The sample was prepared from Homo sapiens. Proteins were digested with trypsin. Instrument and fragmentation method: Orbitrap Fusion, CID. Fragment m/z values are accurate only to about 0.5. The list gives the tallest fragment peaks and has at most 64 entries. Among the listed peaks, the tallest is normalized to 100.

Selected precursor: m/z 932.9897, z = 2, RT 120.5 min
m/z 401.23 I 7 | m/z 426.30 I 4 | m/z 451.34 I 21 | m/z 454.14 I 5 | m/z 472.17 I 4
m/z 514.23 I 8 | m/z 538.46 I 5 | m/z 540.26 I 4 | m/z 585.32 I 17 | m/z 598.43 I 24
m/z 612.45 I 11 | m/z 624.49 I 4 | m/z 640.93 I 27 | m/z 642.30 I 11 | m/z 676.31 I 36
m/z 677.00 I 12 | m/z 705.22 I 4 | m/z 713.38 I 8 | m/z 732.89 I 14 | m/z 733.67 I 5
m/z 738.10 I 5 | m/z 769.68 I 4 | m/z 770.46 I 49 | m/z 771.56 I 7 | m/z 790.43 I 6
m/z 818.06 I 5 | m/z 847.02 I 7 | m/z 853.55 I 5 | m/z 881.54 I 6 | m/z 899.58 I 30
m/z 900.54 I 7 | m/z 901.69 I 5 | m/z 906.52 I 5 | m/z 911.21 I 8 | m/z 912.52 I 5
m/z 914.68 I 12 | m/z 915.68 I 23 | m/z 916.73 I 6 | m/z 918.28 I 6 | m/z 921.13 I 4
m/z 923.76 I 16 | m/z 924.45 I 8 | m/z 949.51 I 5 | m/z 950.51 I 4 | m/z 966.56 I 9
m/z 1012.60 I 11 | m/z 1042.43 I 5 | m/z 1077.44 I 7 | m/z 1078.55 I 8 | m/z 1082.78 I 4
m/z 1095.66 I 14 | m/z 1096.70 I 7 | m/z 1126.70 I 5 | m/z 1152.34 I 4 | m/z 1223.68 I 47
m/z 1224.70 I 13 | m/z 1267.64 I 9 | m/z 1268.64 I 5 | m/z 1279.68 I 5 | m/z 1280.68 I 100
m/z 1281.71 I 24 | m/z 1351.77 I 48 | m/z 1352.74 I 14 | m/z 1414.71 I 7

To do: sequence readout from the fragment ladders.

Converting the precursor at m/z 932.9897 (2+) to neutral mass gives 1863.965 Da.

We read the y series from the C-terminus, starting from water plus a proton (19.018):
y1 451.34: +432.32 = K(+304.21)
y2 598.43: +147.09 = F
y3 713.38: +114.95 = D
y4 770.46: +57.08 = G
y5 899.58: +129.12 = E
y6 1012.60: +113.02 = L/I
y7 1126.70: +114.10 = N
y8 1223.68: +96.98 = P
y9 1280.68: +57.00 = G
y10 1351.77: +71.09 = A
Spacing between the final y ion and MH+: 513.20 = a gap, left open

The b series goes from the N-terminus, and its starting value is a proton (1.007):
b 401.23: +400.22 = a gap, left open
b 514.23: +113.00 = L/I
b 585.32: +71.09 = A
b 642.30: +56.98 = G
b 853.55: +211.25 = a gap (could be N + P, in either order)
b 966.56: +113.01 = L/I
b 1095.66: +129.10 = E
b 1267.64: +171.98 = a gap (could be A + T, or D + G, in either order)
b 1414.71: +147.07 = F
Subtracting water and the last b ion from MH+: 432.25 = K(+304.21)

These steps get as far as [gap 400.22]LAGPNLEGDFK(tmtpro), leaving the gaps open. L = Leu or Ile.

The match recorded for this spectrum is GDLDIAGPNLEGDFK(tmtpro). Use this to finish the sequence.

GDLD accounts for the 400.22 gap (calc. 400.159).
The peptide's calculated mass is 1863.954 Da.

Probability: 0.99
Fragment matches:
1280.68  y9
770.46  y4
1351.77  y10
1223.68  y8
676.31  y10++
899.58  y5
640.93  y9++
1281.71  y9 isotope
598.43  y2
451.34  y1
585.32  b6
1095.66  b11
1352.74  y10 isotope
732.89  y11++
1224.70  y8 isotope
612.45  y8++
642.30  b7
1012.60  y6
966.56  b10
1267.64  b13
514.23  b5
713.38  y3
1078.55  b11-NH3
847.02  y13++
1414.71  b14
1096.70  b11 isotope
900.54  y5 isotope
771.56  y4 isotope
401.23  b4
881.54  y5-H2O
790.43  y12++
949.51  b10-NH3
853.55  b9
1126.70  y7
1268.64  b13 isotope